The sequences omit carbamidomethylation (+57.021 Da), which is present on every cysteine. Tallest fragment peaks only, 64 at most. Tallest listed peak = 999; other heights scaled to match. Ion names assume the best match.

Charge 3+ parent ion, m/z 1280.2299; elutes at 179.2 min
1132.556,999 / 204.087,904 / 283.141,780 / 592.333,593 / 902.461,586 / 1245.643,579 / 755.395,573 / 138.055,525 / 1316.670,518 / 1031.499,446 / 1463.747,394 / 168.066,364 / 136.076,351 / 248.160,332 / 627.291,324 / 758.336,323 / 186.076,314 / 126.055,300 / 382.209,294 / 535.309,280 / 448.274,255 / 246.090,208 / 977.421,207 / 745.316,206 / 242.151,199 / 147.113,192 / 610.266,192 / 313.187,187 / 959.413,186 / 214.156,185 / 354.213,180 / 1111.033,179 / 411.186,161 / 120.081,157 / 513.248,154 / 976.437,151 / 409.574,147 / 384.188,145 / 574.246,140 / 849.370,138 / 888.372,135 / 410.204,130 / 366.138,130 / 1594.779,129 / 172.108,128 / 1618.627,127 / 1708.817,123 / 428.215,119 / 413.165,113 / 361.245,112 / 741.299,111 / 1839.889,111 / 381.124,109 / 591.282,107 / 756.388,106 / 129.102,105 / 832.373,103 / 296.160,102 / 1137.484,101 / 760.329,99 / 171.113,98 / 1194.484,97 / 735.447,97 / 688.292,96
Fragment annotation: 147.113: y1 | 248.160: y2 | 361.245: y3 | 448.274: y4 | 535.309: y5 | 592.333: y6 | 755.395: y7 | 902.461: y8 | 1031.499: y9 | 1132.556: y10 | 1245.643: y11 | 1316.670: y12 | 1463.747: y13 | 1594.779: y14 | 1708.817: y15 | 1839.889: y16 | 1111.033: y20^2 | 242.151: b2 | 313.187: b3 | 428.215: b4 | 591.282: b5 | 849.370: b8 | 977.421: b9 | 1137.484: b10 | 1194.484: b11 | 1618.627: b14 | 129.102: y1-18 | 296.160: b3-17 | 410.204: b4-18 | 411.186: b4-17 | 574.246: b5-17 | 688.292: b6-17 | 745.316: b7-17 | 959.413: b9-18 | 214.156: a2 | 246.090: internal MN | 283.141: internal PGQ | 381.124: internal CGY | 382.209: internal PGQV | 384.188: internal TPGQ | 513.248: internal PGQVM | 627.291: internal PGQVMN | 120.081: F immonium | 136.076: Y immonium
First choice: QIAN(+0.98)YNGSQCGYCTPGQVMNMFALTEFYGSSLTK 98%
Chemical formula: C166H248N42O55S4; Share of listed intensity explained: 72%; Bonds covered: 25 of 33; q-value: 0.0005; Precursor neutral mass: 3837.668 Da; Order not shown by the fragments: Q1-I2, N6-S8, Y12-T14, P15-V18

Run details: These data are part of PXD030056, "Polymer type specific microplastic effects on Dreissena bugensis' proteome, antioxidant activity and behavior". Sample source (organism): Dreissena rostriformis bugensis. The sample: material: digestive gland. Cleavage enzyme: trypsin. Recorded on Q Exactive HF-X.